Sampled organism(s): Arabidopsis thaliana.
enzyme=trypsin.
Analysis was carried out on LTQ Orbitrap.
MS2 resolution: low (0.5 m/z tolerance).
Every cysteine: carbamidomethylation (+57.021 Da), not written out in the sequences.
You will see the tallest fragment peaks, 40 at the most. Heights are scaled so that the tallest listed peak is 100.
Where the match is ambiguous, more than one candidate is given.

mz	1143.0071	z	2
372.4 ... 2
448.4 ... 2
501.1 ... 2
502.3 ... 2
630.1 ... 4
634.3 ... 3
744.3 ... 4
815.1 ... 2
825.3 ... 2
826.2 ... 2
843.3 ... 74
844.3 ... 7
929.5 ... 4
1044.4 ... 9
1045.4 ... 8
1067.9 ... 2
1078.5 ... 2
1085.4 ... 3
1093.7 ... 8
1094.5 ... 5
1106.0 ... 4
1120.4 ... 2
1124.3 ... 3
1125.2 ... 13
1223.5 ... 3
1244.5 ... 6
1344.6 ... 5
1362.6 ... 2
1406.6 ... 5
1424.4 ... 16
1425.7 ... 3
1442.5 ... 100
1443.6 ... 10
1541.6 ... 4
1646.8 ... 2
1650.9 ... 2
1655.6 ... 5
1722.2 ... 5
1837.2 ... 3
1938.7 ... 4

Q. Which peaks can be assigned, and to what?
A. 1442.5: y14, 843.3: b7, 1424.4: y14-H2O, 1125.2: b10-NH3 or y11-H2O, 1044.4: y10, 844.3: b7 M+1, 1244.5: y12, 1344.6: y14-H3PO4, 1655.6: y16, 1938.7: b18, 929.5: y9, 1541.6: y15, 630.1: b5, 634.3: y6, 1124.3: b10-H2O, 1223.5: b11-H2O, 826.2: b7-NH3, 1078.5: y20 2+, 825.3: b7-H2O, 448.4: y4, 501.1: b4

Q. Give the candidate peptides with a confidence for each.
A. [Acetyl]-SIEEENVPTTVDS[Phospho]GAADTTVK
P(correct): 95%

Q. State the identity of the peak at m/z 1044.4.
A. m/z 1044.4, ion y10, the last 10 residues (DSGAADTTVK), charge 1+.

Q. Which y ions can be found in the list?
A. y4, y6, y9, y10, y12, y14, y15, y16 and y20.

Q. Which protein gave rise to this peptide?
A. Histone H1.2 (At2g30620, P26569), residues 2 to 22 (other genes whose proteins hold it: 2).